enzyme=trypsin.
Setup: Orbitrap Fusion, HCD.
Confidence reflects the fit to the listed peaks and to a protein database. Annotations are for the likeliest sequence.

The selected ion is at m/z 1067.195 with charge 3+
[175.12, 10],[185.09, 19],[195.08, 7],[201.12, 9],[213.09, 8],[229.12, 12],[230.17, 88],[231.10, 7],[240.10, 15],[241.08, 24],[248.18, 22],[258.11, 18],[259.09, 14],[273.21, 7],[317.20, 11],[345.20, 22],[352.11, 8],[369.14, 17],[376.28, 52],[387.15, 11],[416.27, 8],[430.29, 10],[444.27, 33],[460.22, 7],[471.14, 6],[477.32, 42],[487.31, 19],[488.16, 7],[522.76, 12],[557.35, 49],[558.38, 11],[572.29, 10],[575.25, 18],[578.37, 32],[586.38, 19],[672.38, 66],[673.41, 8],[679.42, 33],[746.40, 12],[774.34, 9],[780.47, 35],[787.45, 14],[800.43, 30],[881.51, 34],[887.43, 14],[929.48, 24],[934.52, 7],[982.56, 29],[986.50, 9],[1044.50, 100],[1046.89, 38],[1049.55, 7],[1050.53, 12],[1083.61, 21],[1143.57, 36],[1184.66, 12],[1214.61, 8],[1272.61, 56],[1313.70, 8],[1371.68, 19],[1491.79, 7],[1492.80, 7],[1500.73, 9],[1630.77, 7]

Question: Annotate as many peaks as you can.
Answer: 376.28 y_1; 477.32 y_2; 578.37 y_3; 679.42 y_4; 780.47 y_5; 881.51 y_6; 982.56 y_7; 1083.61 y_8; 1184.66 y_9; 1313.70 y_10; 345.20 b_1; 444.27 b_2; 557.35 b_3; 672.38 b_4; 800.43 b_5; 929.48 b_6; 1044.50 b_7; 1143.57 b_8; 1272.61 b_9; 1371.68 b_10; 1500.73 b_11; 317.20 a_1; 416.27 a_2; 201.12 int ID-CO; 213.09 int ET-H2O; 229.12 int ID; 231.10 int ET; 240.10 int QE-H2O; 241.08 int EE-H2O; 258.11 int QE; 259.09 int EE; 369.14 int EEQ-H2O; 387.15 int EEQ; 488.16 int DQED; 230.17 intact tag

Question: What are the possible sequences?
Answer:
1. (+229.16)-DVIDQEDVEVEEQEETTTTTTTTK(+229.16), probability 99%

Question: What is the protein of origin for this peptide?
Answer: LP15256p (tmod, C7LAH8), residues 9 to 32.